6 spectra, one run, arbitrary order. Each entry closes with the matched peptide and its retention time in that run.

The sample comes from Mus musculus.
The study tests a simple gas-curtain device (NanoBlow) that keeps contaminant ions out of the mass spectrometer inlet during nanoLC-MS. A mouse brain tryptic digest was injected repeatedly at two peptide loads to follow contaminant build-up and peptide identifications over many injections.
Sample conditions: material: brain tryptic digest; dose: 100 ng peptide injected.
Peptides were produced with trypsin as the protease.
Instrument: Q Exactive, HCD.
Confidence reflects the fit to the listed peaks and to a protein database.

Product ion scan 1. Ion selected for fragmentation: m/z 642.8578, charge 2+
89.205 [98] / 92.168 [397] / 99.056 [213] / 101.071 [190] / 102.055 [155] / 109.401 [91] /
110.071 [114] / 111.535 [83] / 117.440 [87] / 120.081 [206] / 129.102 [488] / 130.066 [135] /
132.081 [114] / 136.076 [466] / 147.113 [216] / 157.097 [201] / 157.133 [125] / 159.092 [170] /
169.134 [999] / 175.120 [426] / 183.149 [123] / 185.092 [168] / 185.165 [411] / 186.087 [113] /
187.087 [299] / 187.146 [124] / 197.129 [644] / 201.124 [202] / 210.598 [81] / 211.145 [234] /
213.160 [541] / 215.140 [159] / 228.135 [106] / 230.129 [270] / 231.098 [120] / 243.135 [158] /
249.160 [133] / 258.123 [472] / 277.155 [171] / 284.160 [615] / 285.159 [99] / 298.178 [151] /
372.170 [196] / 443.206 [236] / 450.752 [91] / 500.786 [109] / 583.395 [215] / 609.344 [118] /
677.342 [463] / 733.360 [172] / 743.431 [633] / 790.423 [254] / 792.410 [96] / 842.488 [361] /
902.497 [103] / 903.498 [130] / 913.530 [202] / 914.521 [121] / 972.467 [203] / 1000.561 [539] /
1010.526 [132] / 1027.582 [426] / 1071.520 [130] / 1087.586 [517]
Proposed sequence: AWNAVC[Carbamidomethyl]PLVVR 0.90
Annotation: 175.120 -> y1, 583.395 -> y5, 743.431 -> y6, 842.488 -> y7, 913.530 -> y8, 1027.582 -> y9, 258.123 -> b2, 372.170 -> b3, 443.206 -> b4, 230.129 -> a2, 285.159 -> int NAV, 159.092 -> imm. W
Recorded at 67.4 min

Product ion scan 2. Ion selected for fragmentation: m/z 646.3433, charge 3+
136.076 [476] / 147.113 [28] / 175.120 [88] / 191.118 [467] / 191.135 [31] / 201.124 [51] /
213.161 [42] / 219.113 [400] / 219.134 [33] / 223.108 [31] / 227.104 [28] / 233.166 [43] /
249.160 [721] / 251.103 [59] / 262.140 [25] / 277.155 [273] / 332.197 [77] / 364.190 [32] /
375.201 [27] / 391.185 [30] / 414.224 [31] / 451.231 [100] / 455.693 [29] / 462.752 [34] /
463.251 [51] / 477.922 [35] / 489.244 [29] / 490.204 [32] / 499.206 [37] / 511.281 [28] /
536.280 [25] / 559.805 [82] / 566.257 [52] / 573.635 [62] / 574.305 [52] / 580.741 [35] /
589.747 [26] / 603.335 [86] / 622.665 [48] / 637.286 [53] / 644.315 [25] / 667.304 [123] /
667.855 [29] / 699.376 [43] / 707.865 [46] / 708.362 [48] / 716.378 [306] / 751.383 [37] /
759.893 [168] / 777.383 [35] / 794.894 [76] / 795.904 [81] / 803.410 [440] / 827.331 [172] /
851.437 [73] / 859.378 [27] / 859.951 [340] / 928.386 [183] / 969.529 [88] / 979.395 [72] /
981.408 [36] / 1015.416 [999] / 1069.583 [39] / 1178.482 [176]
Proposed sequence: AFLSSPEHVNRPINGNGK 0.99
Annotation: 147.113 -> y1, 375.201 -> y4, 489.244 -> y5, 699.376 -> y7, 969.529 -> y9, 603.335 -> y11++, 667.855 -> y12++, 716.378 -> y13++, 759.893 -> y14++, 803.410 -> y15++, 859.951 -> y16++, 573.635 -> y16+++, 622.665 -> y17+++, 219.113 -> b2, 332.197 -> b3, 707.865 -> y13-NH3++, 751.383 -> y14-NH3++, 794.894 -> y15-NH3++, 851.437 -> y16-NH3++, 191.118 -> a2, 708.362 -> y13-NH3++ isotope
Apparently also in the isolation window: IYSTC[Carbamidomethyl]TDFER, charge 2, m/z 646.29; its peaks: 175.120 -> y1, 277.155 -> b2, 364.190 -> b3, 451.231 -> y3, 566.257 -> y4, 667.304 -> y5, 928.386 -> y7, 1015.416 -> y8, 1178.482 -> y9
Recorded at 36.7 min

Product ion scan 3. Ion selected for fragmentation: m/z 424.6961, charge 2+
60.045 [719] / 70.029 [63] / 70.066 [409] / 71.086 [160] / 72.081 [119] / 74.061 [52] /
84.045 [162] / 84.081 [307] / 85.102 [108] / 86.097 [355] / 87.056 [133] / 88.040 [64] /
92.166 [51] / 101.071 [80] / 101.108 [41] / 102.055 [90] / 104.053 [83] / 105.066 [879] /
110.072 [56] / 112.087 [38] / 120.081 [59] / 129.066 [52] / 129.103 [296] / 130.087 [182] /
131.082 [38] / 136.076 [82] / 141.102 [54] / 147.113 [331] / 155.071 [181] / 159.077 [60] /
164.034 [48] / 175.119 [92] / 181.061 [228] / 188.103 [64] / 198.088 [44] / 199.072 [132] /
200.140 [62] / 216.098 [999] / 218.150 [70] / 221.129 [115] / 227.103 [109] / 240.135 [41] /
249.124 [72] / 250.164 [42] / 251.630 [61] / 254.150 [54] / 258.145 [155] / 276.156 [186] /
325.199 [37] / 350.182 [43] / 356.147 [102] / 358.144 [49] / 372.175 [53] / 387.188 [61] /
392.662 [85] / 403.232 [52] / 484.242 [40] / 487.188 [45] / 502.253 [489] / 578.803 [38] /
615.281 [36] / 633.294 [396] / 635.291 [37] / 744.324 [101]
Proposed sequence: SQMPEEK 0.99
Annotation: 147.113 -> y1, 276.156 -> y2, 502.253 -> y4, 251.630 -> y4++, 633.294 -> y5, 216.098 -> b2, 129.103 -> y1-H2O, 130.087 -> y1-NH3, 258.145 -> y2-H2O, 387.188 -> y3-H2O, 484.242 -> y4-H2O, 615.281 -> y5-H2O, 744.324 -> y6-NH3, 372.175 -> y6-H2O++, 198.088 -> b2-H2O, 199.072 -> b2-NH3, 60.045 -> a1, 188.103 -> a2, 227.103 -> int PE, 356.147 -> int PEE, 358.144 -> int MPE, 487.188 -> int MPEE, 70.066 -> imm. P, 84.045 -> imm. E-H2O, 84.081 -> imm. K-NH3, 101.071 -> imm. Q, 101.108 -> imm. K, 102.055 -> imm. E, 104.053 -> imm. M
Recorded at 11.7 min

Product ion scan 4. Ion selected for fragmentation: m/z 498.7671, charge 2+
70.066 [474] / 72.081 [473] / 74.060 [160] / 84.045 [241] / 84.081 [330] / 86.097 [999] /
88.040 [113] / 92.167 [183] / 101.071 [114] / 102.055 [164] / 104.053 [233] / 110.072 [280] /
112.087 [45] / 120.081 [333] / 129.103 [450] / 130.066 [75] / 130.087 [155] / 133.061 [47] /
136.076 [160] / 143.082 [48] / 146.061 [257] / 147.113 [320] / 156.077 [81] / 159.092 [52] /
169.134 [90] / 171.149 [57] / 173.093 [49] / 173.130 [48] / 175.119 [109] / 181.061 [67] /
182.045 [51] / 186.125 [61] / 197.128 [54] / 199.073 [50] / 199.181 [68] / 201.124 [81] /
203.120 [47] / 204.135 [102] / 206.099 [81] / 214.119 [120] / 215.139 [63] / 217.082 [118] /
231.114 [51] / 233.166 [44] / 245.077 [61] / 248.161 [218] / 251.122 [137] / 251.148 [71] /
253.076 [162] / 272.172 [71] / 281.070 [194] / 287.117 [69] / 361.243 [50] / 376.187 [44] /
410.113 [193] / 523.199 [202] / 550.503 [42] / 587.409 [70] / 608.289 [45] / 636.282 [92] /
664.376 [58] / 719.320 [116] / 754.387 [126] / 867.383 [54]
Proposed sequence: ETEYLITK 0.90
Annotation: 147.113 -> y1, 248.161 -> y2, 361.243 -> y3, 523.199 -> b4, 636.282 -> b5, 129.103 -> y1-H2O, 130.087 -> y1-NH3, 102.055 -> a1, 608.289 -> a5, 74.060 -> imm. T, 84.045 -> imm. E-H2O, 84.081 -> imm. K-NH3, 86.097 -> imm. L/I, 136.076 -> imm. Y
Recorded at 45.6 min

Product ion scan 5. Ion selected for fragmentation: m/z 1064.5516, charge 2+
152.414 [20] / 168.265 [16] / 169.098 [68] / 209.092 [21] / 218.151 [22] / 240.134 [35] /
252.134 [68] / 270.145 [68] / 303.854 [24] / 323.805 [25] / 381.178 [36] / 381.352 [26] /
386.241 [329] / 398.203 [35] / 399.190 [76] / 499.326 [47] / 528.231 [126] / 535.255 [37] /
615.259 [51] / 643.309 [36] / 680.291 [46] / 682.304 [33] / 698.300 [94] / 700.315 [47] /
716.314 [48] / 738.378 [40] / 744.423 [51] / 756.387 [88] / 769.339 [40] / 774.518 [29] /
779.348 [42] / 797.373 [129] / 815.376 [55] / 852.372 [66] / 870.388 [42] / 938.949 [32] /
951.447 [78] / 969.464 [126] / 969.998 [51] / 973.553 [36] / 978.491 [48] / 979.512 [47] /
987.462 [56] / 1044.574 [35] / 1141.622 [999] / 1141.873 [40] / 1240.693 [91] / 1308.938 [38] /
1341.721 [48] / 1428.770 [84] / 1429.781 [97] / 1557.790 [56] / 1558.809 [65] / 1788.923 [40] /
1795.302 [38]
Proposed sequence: ATPATEESTVPATQSSALPAAK 0.99
Annotation: 218.151 -> y2, 386.241 -> y4, 499.326 -> y5, 744.423 -> y8, 1044.574 -> y11, 1141.622 -> y12, 1240.693 -> y13, 1341.721 -> y14, 1428.770 -> y15, 1557.790 -> y16, 978.491 -> y20++, 270.145 -> b3, 700.315 -> b7, 987.462 -> b10, 969.998 -> y20-NH3++, 252.134 -> b3-H2O, 682.304 -> b7-H2O, 769.339 -> b8-H2O, 870.388 -> b9-H2O, 969.464 -> b10-H2O, 169.098 -> int PA, 240.134 -> int PAA, 398.203 -> int PATQ, 399.190 -> int PATE, 528.231 -> int PATEE, 615.259 -> int PATEES, 1429.781 -> y15 isotope
Recorded at 45.5 min

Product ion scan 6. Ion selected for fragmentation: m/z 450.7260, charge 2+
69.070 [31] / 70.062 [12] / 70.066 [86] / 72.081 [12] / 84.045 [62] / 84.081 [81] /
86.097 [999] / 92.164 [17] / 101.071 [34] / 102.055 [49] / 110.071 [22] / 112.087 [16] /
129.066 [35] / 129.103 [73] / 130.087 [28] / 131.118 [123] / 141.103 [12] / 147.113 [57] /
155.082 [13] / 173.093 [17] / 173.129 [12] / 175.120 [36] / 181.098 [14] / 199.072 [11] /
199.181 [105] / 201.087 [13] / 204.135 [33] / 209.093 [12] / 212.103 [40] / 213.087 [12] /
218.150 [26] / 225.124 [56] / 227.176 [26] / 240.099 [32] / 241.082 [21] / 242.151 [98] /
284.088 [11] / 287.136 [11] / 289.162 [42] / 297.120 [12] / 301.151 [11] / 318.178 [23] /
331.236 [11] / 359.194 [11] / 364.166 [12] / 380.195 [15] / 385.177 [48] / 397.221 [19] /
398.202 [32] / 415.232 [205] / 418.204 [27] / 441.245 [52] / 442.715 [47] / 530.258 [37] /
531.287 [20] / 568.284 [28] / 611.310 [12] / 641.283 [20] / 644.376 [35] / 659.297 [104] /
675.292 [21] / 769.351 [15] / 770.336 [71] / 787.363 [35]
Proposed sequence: IQEDPNGK 0.99
Annotation: 147.113 -> y1, 204.135 -> y2, 318.178 -> y3, 415.232 -> y4, 530.258 -> y5, 659.297 -> y6, 787.363 -> y7, 242.151 -> b2, 129.103 -> y1-H2O, 130.087 -> y1-NH3, 301.151 -> y3-NH3, 397.221 -> y4-H2O, 398.202 -> y4-NH3, 769.351 -> y7-H2O, 770.336 -> y7-NH3, 385.177 -> y7-H2O++, 225.124 -> b2-NH3, 212.103 -> int PN, 213.087 -> int DP, 70.066 -> imm. P, 84.045 -> imm. E-H2O, 84.081 -> imm. K-NH3, 86.097 -> imm. L/I, 101.071 -> imm. Q, 102.055 -> imm. E
Recorded at 10.6 min